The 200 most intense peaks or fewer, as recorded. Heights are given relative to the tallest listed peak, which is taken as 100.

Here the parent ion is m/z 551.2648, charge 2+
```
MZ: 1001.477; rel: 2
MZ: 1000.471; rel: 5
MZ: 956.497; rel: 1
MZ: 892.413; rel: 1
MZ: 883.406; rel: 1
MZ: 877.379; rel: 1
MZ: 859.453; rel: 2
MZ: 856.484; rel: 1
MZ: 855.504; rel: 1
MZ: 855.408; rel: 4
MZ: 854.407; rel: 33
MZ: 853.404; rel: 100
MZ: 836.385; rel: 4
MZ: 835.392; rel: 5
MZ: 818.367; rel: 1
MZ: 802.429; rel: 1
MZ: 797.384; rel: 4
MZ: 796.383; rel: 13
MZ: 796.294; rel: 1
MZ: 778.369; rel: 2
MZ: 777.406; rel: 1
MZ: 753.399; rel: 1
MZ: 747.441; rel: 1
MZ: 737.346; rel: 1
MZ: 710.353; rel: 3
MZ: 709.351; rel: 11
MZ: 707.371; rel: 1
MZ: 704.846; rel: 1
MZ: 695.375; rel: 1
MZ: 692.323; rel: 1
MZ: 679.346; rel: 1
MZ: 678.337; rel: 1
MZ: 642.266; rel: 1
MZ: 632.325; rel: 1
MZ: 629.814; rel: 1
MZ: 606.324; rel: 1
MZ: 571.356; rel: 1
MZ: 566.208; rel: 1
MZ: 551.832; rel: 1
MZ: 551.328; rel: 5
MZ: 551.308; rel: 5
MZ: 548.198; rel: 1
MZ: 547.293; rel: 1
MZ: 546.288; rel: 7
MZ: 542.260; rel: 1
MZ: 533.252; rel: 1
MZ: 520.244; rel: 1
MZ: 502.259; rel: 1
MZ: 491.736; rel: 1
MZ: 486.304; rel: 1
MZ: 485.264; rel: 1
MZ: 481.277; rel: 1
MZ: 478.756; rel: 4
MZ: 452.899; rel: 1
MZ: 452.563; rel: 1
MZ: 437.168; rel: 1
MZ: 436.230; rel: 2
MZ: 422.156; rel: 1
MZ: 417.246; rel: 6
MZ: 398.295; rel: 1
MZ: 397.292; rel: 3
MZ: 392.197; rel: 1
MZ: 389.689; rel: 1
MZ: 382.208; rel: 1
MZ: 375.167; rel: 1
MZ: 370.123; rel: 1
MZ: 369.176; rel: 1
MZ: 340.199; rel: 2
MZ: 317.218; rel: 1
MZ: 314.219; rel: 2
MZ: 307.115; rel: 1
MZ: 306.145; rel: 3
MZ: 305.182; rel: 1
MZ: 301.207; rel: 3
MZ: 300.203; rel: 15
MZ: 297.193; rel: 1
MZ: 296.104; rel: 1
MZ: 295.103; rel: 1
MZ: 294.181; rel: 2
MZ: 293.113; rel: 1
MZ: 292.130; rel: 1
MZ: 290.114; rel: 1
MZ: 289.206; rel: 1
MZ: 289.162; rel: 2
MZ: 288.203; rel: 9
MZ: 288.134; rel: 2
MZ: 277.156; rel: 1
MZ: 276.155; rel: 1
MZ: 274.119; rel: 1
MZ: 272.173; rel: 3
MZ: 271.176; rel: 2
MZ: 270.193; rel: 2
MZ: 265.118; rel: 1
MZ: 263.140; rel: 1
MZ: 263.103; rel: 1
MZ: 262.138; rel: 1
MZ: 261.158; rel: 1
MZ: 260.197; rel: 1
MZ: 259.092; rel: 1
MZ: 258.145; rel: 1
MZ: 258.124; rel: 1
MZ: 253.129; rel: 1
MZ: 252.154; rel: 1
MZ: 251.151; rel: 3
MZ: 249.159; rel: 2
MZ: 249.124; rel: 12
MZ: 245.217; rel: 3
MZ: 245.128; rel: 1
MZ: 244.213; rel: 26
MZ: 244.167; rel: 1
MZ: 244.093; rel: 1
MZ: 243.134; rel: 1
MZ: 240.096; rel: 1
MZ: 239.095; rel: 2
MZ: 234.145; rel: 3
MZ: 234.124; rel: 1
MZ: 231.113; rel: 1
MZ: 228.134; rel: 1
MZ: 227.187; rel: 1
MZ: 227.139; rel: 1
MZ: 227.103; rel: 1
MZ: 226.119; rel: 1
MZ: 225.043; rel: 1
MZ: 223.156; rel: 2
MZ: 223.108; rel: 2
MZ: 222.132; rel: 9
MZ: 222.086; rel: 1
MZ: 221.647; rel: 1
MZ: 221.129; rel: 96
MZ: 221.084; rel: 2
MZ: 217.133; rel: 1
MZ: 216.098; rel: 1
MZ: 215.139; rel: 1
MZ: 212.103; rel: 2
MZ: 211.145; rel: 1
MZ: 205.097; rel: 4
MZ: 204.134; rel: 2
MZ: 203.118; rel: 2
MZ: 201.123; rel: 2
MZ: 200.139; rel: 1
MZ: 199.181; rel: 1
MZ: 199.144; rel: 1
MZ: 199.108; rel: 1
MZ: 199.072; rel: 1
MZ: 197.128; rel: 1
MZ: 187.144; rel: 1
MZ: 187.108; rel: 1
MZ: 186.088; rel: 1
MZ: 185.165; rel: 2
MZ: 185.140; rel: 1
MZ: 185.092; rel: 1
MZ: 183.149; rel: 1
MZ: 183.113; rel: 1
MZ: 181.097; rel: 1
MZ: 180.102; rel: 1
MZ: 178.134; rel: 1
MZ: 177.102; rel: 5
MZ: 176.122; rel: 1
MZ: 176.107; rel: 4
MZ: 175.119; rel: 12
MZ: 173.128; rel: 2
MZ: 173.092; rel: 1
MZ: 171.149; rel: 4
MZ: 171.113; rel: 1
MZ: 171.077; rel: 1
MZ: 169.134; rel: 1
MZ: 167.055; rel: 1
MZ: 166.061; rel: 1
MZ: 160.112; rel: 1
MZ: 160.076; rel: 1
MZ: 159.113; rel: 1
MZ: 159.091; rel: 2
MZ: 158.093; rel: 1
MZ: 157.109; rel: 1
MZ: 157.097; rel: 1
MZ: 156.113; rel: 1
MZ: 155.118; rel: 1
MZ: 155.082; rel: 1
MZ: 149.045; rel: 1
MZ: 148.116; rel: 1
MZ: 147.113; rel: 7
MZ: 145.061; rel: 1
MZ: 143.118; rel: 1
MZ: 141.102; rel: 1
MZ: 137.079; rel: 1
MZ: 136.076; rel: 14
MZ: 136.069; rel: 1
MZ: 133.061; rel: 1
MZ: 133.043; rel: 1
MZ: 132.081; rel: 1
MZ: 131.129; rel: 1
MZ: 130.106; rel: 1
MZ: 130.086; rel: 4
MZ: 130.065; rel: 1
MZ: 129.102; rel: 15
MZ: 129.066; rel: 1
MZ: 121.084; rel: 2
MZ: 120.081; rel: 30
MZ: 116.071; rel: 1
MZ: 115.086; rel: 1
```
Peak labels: 175.119 y1; 288.203 y2; 417.246 y3; 546.288 y4; 709.351 y5; 796.383 y6; 853.404 y7; 1000.471 y8; 249.124 b2; 306.145 b3; 157.109 y1-H2O; 158.093 y1-NH3; 270.193 y2-H2O; 271.176 y2-NH3; 692.323 y5-NH3; 778.369 y6-H2O; 389.689 y6-H2O 2+; 835.392 y7-H2O; 836.385 y7-NH3; 491.736 y8-H2O 2+; 231.113 b2-H2O; 288.134 b3-H2O; 375.167 b4-H2O; 221.129 a2; 542.260 precursor-H2O 2+; 145.061 GS internal; 177.102 FG-CO internal; 205.097 FG internal; 215.139 EL-CO internal; 243.134 EL internal; 259.092 EE internal; 265.118 YE-CO internal; 274.119 FGS-H2O internal; 292.130 FGS internal; 293.113 YE internal; 422.156 YEE internal; 437.168 GSYE internal; 120.081 imm. F; 136.076 imm. Y; 121.084 imm. F M+1; 137.079 imm. Y M+1; 176.122 y1 M+1; 222.132 a2 M+1; 289.206 y2 M+1; 547.293 y4 M+1; 710.353 y5 M+1; 797.384 y6 M+1; 854.407 y7 M+1; 855.408 y7 M+2; 1001.477 y8 M+1
Putative peptide: TFGSYEELR
Assignment confidence: 99%
Molecular formula: C49H72N12O17; Monoisotopic mass: 1100.5138 Da; Precursor error: +1.1 ppm; Share of listed intensity explained: 63%; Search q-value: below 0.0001; Protein's organism: Entamoeba histolytica

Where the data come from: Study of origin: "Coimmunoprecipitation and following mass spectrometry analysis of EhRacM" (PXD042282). The analysed material came from Entamoeba histolytica HM-1:IMSS. Recorded for this sample: strain: HM-1:IMSS; material: trophozoites; genotype: empty vector (pEhEx-HA mock); treatment: DSP crosslinking; medium: BIS medium; extract: anti-HA co-immunoprecipitation eluate. The peptides come from proteins digested with trypsin. Acquisition instrument: Orbitrap Fusion Lumos.